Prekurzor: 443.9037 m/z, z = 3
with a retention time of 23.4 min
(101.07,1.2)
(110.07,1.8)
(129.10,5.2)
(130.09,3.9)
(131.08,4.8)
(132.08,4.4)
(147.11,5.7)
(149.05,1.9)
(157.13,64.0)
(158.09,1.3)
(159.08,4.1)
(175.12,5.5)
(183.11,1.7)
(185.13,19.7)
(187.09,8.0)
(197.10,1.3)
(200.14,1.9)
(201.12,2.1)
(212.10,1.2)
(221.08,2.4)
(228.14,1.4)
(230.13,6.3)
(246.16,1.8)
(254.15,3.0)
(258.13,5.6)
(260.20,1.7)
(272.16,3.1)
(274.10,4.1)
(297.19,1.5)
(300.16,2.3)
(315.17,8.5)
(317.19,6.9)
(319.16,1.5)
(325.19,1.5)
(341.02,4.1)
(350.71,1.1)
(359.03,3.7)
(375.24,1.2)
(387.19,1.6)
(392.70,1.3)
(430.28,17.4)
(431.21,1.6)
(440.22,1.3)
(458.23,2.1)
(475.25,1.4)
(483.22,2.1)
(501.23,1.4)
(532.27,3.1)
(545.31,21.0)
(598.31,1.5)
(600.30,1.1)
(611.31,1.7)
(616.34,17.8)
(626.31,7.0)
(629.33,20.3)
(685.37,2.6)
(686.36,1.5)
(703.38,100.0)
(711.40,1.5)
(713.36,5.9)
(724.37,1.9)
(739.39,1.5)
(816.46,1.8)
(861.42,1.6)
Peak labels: 147.11 is y1 | 129.10 is y1-H2O | 130.09 is y1-NH3 | 724.37 is y7 | 200.14 is a2 | 110.07 is immonium H | 861.42 is y8 | 431.21 is y8++ | 228.14 is b2 | 101.07 is immonium Q | 600.30 is y11-NH3++
ID: LNLQHFQAGSSK (confidence 0.90)
Precursor error: +4.2 ppm; Intensity explained: 6%; Cleavages seen: 4 of 11; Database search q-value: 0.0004; Source protein: Mitochondrial RNA-splicing protein MRS1 (MRS1, P07266); Measured neutral mass: 1328.689 Da
Probably mixed in: AWPGGVGDK (2+, m/z 443.73): 258.13 is b2 | 319.16 is y3 | 475.25 is y5 | 532.27 is y6 | 629.33 is y7

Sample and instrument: This one is from Saccharomyces cerevisiae. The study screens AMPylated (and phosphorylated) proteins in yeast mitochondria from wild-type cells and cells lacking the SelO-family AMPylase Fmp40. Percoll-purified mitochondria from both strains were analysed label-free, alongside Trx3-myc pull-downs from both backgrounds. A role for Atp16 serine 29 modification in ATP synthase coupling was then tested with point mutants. Recorded for this sample: material: mitochondria; genotype: fmp40 deletion; method: Orbitrap Exploris 480, DDA positive mode. Cleaved with trypsin. MS/MS fragmentation: HCD.